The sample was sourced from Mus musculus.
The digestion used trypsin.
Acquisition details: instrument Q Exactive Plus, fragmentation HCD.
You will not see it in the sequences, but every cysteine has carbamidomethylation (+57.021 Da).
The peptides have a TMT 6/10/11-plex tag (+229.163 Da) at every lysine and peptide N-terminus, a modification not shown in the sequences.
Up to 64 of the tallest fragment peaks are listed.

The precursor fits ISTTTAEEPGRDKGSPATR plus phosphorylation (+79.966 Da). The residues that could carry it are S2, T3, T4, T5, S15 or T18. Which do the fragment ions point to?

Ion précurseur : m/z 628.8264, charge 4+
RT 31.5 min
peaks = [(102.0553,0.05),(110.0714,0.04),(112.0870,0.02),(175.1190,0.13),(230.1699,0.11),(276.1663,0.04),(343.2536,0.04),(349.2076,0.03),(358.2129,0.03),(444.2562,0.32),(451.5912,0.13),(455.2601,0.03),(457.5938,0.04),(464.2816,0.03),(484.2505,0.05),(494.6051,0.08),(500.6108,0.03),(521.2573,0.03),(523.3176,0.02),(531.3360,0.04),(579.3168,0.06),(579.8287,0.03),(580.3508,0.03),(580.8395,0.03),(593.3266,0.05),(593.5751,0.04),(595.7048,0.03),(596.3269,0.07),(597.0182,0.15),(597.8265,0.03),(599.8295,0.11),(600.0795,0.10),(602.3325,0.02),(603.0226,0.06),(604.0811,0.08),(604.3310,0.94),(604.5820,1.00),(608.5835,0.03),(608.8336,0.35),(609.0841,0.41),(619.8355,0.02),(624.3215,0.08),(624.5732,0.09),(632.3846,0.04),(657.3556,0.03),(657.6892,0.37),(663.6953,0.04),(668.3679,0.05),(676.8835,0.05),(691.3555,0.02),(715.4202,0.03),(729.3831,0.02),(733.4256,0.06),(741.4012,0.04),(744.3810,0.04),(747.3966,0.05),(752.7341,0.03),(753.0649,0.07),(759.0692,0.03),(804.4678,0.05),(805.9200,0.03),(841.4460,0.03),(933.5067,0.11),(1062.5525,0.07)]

So it is S15: ISTTTAEEPGRDKGS[Phospho]PATR. Agreement with y2 at 276.1663 and y4 at 444.2562 is found for S15 but not for T18. On the basis of b5 at 733.4256, b7 at 933.5067 and b8 at 1062.5525, the site that fits is S15, not T5. The observation of b5 at 733.4256, b7 at 933.5067 and b8 at 1062.5525 is consistent with S15 and inconsistent with T4.

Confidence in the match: 99%
Peak annotations:
y1	175.12
y2	276.17
y4	444.26
y11^3	484.25
b1	343.25
b3	531.34
b4	632.38
b5	733.43
b6	804.47
b7	933.51
b8	1062.55
b12^2	744.38
y7-98^2	464.28
y11-98^2	676.88
y12-98^2	741.40
y13-98^2	805.92
y14-98^2	841.45
b5-18	715.42
precursor-98^4	604.33
precursor-18^4	624.32
precursor-17^4	624.57
immonium E	102.06
immonium R-17	112.09
tag ion	230.17
precursor-98^4+i	604.58